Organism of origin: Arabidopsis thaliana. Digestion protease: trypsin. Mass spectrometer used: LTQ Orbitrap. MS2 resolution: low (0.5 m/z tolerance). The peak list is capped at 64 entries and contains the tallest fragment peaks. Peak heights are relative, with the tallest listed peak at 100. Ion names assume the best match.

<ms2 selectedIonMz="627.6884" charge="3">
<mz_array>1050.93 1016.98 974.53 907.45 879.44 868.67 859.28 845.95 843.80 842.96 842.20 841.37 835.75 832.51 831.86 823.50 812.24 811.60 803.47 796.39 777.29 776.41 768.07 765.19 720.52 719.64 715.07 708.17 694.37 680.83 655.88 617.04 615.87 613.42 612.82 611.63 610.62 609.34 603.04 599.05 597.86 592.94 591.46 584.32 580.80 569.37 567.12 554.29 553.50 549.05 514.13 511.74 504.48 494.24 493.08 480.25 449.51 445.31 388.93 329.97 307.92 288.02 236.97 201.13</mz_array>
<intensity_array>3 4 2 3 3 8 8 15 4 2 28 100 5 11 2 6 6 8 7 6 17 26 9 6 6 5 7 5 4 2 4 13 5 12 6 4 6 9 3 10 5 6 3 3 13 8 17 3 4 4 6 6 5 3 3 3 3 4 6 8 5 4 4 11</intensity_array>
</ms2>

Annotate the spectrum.
974.53	y8
612.82	y10^2 +HL
776.41	y13^2 +IIT
201.13	b2 +SL
329.97	b3 +E
907.45	b8
841.37	y14^2 or y7-18

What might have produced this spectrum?
SLEIITHLDNLQMLLK
Chance of being right: 0.99
Other contenders: none close

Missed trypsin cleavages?
No site was missed.